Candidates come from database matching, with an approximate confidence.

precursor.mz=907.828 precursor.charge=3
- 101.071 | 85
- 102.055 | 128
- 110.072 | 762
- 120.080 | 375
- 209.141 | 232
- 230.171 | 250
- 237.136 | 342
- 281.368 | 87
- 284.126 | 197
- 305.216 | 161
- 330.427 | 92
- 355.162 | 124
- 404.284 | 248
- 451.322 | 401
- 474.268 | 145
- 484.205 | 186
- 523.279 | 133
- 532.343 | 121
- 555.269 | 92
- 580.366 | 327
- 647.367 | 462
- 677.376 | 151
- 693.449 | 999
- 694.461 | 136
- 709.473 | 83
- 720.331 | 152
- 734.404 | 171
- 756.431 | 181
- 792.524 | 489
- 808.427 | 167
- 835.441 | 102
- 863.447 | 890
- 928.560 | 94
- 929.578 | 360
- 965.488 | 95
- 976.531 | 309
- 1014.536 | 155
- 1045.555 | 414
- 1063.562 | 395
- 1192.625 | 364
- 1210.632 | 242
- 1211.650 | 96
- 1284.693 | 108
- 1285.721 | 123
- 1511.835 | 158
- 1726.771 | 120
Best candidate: (tmtpro)-VQDSEISFPEGAEVHVLEK(tmtpro)
Reliability: confident
Could also be: nothing close
Modifications: a TMTpro tag on the N-terminus and a TMTpro tag on K19 | Elemental formula: C109[13C]14H195N25[15N]4O39 | Calculated mass: 2720.4518 Da | Bond coverage: 13 of 18 | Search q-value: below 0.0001
Fragment matches: imm. Q at 101.071; imm. E at 102.055; imm. H at 110.072; imm. F at 120.080; int(VH-CO) at 209.141; int(VH) at 237.136; int(PEG) at 284.126; whole tag at 305.216; int(PEGA) at 355.162; b1+ at 404.284; y1+ at 451.322; int(PEGAE) at 484.205; b2+ at 532.343; y2+ at 580.366; b3+ at 647.367; y3+ at 693.449; b4+ at 734.404; y11++ at 756.431; y4+ at 792.524; b5+ at 863.447; y5+ at 929.578; b15++ at 965.488; b6+ at 976.531; b7-H2O+ at 1045.555; b7+ at 1063.562; b8-H2O+ at 1192.625; b8+ at 1210.632; y11+ at 1511.835

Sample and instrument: Species sampled: Mus musculus. Experimental condition: material: medial prefrontal cortex. Peptides were produced with trypsin as the protease. Data acquired on Orbitrap Fusion Lumos.